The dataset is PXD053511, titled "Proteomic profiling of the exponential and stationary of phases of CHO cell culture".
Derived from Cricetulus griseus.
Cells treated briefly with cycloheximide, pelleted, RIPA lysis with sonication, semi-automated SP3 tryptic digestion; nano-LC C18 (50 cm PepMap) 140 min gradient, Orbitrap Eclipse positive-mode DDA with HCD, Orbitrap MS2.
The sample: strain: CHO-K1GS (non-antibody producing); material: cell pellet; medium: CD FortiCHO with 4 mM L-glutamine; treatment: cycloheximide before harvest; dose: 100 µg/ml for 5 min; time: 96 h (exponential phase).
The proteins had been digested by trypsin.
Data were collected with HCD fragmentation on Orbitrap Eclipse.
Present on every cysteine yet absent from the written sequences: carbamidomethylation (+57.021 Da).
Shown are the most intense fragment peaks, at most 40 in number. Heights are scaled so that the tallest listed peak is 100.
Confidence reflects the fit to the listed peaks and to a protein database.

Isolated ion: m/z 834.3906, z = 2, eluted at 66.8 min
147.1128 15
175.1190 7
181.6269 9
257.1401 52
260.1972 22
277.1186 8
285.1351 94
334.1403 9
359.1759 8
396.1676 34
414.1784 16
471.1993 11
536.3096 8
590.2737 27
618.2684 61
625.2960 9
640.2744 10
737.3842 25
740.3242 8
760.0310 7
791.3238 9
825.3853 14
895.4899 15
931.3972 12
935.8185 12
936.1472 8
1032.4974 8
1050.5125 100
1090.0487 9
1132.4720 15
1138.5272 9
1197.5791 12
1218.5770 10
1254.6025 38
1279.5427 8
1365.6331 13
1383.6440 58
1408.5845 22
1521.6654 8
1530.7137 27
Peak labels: 147.1128 is y1 +K, 260.1972 is y2 +L, 536.3096 is y4 +FE, 737.3842 is y6 +SN, 1050.5125 is y9 +PTD, 1197.5791 is y10 +F, 1254.6025 is y11 +G, 1383.6440 is y12 +E, 1530.7137 is y13 +F, 285.1351 is b2 +HF, 414.1784 is b3 +E, 471.1993 is b4 +G, 618.2684 is b5 +F, 931.3972 is b8 +PTD, 1132.4720 is b10 +SN, 1279.5427 is b11 +F, 640.2744 is b11++, 1408.5845 is b12 +E, 1521.6654 is b13 +L, 1032.4974 is y9-H2O, 1365.6331 is y12-H2O, 396.1676 is b3-H2O, 257.1401 is a2, 590.2737 is a5, 825.3853 is precursor-H2O++, 277.1186 is internal FE, 334.1403 is internal FEG
ID: HFEGFPTDSNFELK
Conf.: 99%
Modified residues: none
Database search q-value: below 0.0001
Neutral mass: 1666.767 Da